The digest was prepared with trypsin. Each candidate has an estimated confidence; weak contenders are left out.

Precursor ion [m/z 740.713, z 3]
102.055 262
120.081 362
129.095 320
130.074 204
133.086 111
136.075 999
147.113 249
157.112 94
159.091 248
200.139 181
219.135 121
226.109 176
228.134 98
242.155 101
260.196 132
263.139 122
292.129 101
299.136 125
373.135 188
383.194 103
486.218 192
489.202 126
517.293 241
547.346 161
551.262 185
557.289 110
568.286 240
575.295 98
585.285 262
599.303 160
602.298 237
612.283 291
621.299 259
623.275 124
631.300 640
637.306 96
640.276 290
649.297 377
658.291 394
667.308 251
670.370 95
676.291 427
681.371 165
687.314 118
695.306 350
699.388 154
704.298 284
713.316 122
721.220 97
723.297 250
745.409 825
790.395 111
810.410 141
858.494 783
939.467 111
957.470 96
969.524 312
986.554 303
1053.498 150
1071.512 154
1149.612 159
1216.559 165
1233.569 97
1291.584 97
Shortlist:
  QVATWIEENYQLLDEQIK, 0.99
Elemental formula: C100H154N24O33; Calculated monoisotopic mass: 2219.1110 Da; Backbone bonds with an ion: 10 of 17; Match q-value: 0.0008; Observed mass: 2219.117 Da
Peak annotations:
102.055 → immonium E
136.075 → immonium Y
147.113 → y1
159.091 → immonium W
200.139 → a2
228.134 → b2
260.196 → y2
292.129 → int(YQ)
373.135 → int(EEN)
383.194 → b4-NH3
486.218 → int(IEEN)
517.293 → y4
568.286 → b5-H2O
681.371 → b6-H2O
699.388 → b6
745.409 → y6
810.410 → b7-H2O
858.494 → y7
939.467 → b8-H2O
957.470 → b8
969.524 → y8-NH3
986.554 → y8
1053.498 → b9-H2O
1071.512 → b9
1149.612 → y9
1216.559 → b10-H2O